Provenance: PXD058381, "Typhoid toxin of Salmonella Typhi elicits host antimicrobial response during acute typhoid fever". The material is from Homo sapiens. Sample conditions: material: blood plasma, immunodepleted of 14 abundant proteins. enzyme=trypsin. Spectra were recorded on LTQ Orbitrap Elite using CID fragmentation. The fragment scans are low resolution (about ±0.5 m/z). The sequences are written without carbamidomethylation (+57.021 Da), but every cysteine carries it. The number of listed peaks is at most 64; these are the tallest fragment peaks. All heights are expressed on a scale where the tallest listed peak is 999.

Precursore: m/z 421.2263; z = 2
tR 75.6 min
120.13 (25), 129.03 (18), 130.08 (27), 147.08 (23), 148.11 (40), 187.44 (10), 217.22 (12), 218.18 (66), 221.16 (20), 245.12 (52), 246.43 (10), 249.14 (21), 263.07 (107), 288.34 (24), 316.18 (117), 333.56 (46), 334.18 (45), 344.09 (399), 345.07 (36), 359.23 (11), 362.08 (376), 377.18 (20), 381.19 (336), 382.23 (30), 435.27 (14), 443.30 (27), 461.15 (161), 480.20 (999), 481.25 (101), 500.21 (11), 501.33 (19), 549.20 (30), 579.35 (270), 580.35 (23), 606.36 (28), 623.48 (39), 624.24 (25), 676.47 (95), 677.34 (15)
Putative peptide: [Formyl]-FSVVYAK [75%]; alternatively FS[Formyl]VVYAK [10%]
From protein: Alpha-2-HS-glycoprotein (AHSG, P02765); Species: Homo sapiens; Neutral mass: 840.438 Da
Assignments for the first candidate: 120.13 [imm. F], 130.08 [y1-17], 147.08 [y1], 148.11 [a1], 218.18 [y2], 245.12 [b2-18], 263.07 [b2], 333.56 [y6^2+], 334.18 [a3], 344.09 [b3-18], 362.08 [b3], 381.19 [y3], 382.23 [y3 13C], 443.30 [b4-18], 461.15 [b4], 480.20 [y4], 481.25 [y4 13C], 579.35 [y5], 580.35 [y5 13C], 606.36 [b5-18], 624.24 [b5]